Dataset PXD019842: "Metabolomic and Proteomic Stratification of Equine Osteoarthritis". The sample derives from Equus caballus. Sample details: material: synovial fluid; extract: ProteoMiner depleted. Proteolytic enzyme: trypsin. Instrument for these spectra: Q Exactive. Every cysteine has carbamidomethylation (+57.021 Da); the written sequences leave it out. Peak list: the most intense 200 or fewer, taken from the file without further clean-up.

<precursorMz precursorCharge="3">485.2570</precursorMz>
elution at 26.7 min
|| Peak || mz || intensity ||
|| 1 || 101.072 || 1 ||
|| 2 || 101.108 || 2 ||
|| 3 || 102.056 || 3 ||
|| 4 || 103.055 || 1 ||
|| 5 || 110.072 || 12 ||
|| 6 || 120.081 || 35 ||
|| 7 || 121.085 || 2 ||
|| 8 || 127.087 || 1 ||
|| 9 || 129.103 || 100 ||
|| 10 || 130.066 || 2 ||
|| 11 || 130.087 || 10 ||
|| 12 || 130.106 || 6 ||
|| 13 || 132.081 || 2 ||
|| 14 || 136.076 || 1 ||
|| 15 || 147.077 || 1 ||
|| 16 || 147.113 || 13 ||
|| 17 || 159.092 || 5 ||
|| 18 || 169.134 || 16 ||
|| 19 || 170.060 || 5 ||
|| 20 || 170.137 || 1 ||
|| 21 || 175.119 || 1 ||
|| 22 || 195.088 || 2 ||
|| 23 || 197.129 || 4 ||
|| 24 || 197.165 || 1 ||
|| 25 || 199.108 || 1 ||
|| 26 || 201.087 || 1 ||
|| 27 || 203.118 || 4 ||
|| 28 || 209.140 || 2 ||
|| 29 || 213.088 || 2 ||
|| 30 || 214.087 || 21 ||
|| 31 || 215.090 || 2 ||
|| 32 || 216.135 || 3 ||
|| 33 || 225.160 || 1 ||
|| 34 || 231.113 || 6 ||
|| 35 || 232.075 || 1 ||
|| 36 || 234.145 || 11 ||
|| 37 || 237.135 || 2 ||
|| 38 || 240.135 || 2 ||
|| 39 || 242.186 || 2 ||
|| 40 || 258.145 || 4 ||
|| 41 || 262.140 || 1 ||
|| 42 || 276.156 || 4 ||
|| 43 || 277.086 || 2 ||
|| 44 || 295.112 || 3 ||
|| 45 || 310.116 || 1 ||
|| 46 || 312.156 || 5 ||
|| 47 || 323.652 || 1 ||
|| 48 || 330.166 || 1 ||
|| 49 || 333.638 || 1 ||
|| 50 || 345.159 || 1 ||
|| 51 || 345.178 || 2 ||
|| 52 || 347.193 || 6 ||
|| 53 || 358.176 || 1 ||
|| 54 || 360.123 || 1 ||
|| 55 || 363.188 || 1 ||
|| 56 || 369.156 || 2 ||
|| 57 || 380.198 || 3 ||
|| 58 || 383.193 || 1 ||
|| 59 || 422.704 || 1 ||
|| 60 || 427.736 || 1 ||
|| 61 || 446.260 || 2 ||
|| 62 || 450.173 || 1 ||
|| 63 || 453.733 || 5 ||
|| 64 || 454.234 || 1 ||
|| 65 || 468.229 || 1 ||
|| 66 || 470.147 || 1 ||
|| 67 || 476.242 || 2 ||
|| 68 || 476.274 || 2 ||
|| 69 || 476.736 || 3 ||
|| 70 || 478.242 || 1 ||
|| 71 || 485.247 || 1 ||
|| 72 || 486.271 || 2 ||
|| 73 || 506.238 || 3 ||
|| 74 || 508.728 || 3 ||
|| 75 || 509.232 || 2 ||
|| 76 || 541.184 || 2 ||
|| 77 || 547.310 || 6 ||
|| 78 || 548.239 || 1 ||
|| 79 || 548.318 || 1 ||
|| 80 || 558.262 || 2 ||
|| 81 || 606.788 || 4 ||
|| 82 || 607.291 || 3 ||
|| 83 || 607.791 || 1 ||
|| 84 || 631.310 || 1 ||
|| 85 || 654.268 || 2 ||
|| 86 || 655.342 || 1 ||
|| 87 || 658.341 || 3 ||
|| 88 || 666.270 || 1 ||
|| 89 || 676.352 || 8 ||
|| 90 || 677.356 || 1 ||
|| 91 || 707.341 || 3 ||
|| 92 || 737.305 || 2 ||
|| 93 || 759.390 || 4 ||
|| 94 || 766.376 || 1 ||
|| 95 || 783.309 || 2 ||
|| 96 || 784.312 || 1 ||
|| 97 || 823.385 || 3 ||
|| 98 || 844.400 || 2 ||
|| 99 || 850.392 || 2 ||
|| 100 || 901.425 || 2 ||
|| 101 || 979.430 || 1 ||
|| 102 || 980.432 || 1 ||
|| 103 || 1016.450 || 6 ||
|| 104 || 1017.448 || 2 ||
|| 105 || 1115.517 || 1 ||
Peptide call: LKPVDGHCALESK
Conf.: high
Other possibilities: n/a
Molecular formula: C62H104N18O20S; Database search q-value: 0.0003; Protein match: Factor VII-activating protease (HABP2, A0A5F5PJC3); Species: Equus caballus; Observed mass: 1452.749 Da
Annotated peaks: immonium K 101.108, immonium E 102.056, immonium H 110.072, y1-18 129.103, y1-17 130.087, y1-18 M+1 130.106, y1 147.113, y2-18 216.135, b2-17 225.160, y2 234.145, b2 242.186, int DGH 310.116, int PVD 312.156, int LES 330.166, int CAL 345.159, y3-18 345.178, y3 363.188, y7^2 422.704, int DGHC 470.147, y4 476.274, int PVDGH 506.238, y9^2 508.728, y9^2 M+1 509.232, y5 547.310, y5 M+1 548.318, y10^2 558.262, y11^2 606.788, y11^2 M+1 607.291, y11^2 M+2 607.791, int PVDGHC 666.270, y6 707.341, y7 844.400, y8 901.425, y9 1016.450, y9 M+1 1017.448, y10 1115.517